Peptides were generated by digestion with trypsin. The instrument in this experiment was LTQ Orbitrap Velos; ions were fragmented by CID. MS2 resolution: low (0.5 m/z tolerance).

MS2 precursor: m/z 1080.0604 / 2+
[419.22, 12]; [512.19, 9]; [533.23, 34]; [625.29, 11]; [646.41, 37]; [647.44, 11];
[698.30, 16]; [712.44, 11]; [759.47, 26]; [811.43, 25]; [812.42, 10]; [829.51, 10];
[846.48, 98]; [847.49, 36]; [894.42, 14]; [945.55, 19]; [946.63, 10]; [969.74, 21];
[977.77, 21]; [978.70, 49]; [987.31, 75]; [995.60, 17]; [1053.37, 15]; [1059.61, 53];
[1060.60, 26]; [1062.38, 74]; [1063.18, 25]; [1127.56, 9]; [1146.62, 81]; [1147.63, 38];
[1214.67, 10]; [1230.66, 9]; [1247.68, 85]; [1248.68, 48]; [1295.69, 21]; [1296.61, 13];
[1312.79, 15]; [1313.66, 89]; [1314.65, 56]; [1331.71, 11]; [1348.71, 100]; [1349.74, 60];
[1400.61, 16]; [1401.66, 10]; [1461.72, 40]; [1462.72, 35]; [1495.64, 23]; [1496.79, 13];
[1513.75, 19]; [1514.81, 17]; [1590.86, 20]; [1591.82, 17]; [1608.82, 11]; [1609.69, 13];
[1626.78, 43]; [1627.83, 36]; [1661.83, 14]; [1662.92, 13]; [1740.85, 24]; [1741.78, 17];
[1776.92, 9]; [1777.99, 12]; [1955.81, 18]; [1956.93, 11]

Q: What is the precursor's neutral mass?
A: 2158.106 Da, which is the difference m/z − 1.00728 multiplied by 2.

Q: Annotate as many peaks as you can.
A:
419.22	y(4)
533.23	y(5) +N
646.41	y(6) +L
759.47	y(7) +L
846.48	y(8) +S
945.55	y(9) +V
1059.61	y(10) +N
1146.62	y(11) +S
1247.68	y(12) +T
1348.71	y(13) +T
1461.72	y(14) +L
1590.86	y(15) +E
1661.83	y(16) +A
1776.92	y(17) +D
987.31	y(19)^2 +PV
698.30	b(7)
811.43	b(8) +L
1214.67	b(12)
1313.66	b(13) +V
1400.61	b(14) +S
1513.75	b(15) +L
1626.78	b(16) +L
1740.85	b(17) +N
829.51	y(8)-NH3
1230.66	y(12)-NH3
1331.71	y(13)-NH3
894.42	b(9)-H2O
995.60	b(10)-H2O
1295.69	b(13)-H2O
1608.82	b(16)-H2O
647.44	y(6) M+1
812.42	b(8) M+1
847.49	y(8) M+1
946.63	y(9) M+1
1060.60	y(10) M+1
1147.63	y(11) M+1
1248.68	y(12) M+1
1314.65	b(13) M+1
1349.74	y(13) M+1
1401.66	b(14) M+1
1462.72	y(14) M+1
1514.81	b(15) M+1
1591.82	y(15) M+1
1627.83	b(16) M+1
1662.92	y(16) M+1
1741.78	b(17) M+1
1777.99	y(17) M+1

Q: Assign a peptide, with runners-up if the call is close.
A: VSPVDAELTTSNVSLLNSQGK [very high]

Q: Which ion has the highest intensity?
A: Ion y(13) is the peak at m/z 1348.71: the last 13 residues (TTSNVSLLNSQGK), charge 1+.

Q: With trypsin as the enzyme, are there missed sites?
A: None.